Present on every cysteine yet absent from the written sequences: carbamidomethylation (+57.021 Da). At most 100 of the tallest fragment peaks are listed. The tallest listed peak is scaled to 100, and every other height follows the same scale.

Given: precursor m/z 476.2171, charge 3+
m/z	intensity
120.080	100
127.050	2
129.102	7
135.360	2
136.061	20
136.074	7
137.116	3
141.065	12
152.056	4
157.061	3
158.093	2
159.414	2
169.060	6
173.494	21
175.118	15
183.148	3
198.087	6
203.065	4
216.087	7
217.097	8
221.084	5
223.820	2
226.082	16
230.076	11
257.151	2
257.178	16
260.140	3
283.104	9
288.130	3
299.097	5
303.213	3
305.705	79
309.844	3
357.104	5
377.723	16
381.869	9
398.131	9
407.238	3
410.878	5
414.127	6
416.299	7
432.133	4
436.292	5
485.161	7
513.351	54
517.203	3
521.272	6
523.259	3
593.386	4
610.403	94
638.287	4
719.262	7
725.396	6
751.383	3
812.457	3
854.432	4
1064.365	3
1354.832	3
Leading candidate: FS[+79.9663]AGGDSDPPLKR
Estimated probability: 99%
Not ruled out: none in contention
Modifications: phosphorylation on S2; Elemental formula: C58H92N17O23P; Calculated monoisotopic mass: 1425.6290 Da; Mass error: +0.4 ppm; Intensity explained: 63%; Cleavages seen: 7 of 12; Source protein: Zinc finger CCCH domain-containing protein 11A (ZC3H11A, O75152); Residues: 289-301; Measured neutral mass: 1425.629 Da
Fragment matches: 120.080 imm(F) | 158.093 y1-NH3 | 175.118 y1 | 203.065 internal-DS | 217.097 b2-H3PO4 | 230.076 internal-GGD | 257.178 y4++ | 288.130 b3-H3PO4 | 303.213 y2 | 305.705 y5++ | 416.299 y3 | 436.292 internal-PPLK | 513.351 y4 | 517.203 b6-H3PO4 | 521.272 y10++ | 610.403 y5 | 719.262 b8-H3PO4 | 812.457 y7

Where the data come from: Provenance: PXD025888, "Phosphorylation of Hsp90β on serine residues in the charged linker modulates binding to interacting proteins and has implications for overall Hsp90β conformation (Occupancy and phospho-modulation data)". In terms of species, the sample is from Homo sapiens. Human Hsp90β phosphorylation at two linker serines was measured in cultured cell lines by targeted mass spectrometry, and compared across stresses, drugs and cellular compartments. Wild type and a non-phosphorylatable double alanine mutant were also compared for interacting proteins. MS instrument: Orbitrap Fusion.